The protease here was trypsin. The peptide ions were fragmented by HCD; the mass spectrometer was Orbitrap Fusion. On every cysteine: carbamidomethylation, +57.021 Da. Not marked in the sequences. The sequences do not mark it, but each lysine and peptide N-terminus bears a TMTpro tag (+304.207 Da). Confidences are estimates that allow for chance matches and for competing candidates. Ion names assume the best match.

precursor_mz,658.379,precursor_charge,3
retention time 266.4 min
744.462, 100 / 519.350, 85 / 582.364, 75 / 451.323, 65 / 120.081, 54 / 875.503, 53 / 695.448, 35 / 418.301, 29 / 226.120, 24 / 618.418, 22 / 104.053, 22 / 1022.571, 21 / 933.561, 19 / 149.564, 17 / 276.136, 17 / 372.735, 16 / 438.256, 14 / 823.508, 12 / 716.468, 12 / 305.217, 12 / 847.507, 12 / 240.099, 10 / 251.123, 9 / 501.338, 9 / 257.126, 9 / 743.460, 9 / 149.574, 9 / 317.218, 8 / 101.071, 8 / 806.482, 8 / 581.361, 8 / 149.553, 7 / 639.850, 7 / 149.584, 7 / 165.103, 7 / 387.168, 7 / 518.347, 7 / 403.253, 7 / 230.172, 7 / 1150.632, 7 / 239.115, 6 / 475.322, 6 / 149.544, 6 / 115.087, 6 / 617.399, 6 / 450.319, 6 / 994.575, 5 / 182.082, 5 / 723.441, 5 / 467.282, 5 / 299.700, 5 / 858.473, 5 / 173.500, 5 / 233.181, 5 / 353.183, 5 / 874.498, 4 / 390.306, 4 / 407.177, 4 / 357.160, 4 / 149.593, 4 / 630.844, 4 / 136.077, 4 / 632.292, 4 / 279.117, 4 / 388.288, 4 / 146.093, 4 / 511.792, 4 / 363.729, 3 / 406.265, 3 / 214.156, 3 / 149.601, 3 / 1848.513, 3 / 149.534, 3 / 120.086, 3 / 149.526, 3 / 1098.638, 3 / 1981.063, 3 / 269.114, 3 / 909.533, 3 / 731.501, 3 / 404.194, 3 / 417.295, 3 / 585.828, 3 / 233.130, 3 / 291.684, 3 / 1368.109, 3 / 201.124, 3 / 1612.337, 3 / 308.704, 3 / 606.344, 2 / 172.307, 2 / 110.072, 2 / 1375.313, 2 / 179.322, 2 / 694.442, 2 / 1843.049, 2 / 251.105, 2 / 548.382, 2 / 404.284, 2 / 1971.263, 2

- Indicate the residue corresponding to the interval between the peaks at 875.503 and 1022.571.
  The two peaks differ by 147.068; this matches phenylalanine (F), residue mass 147.068.

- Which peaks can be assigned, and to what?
  451.32 -> y1 +K | 582.36 -> y2 +M | 291.68 -> y2^2 | 695.45 -> y3 +L | 823.51 -> y4 +Q | 1098.64 -> y6 +FQ | 418.30 -> b1 +L | 519.35 -> b2 +T | 744.46 -> b4 +PQ | 875.50 -> b5 +M | 1022.57 -> b6 +F | 1150.63 -> b7 +Q | 806.48 -> y4-NH3 | 501.34 -> b2-H2O | 858.47 -> b5-NH3 | 390.31 -> a1 | 716.47 -> a4 | 847.51 -> a5 | 994.58 -> a6 | 226.12 -> int PQ | 251.12 -> int MF-CO | 257.13 -> int QQ | 276.14 -> int FQ | 279.12 -> int MF | 357.16 -> int PQM | 404.19 -> int FQQ | 407.18 -> int QMF | 632.29 -> int PQMFQ | 101.07 -> imm. Q | 104.05 -> imm. M | 120.08 -> imm. F | 305.22 -> cleaved tag

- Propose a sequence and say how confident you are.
  LTPQMFQQLMK
Certainty: 0.99

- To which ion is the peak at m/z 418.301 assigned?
  m/z 418.301: b1, the first residue (L), charge 1+.

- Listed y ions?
  y1, y2, y3, y4 and y6.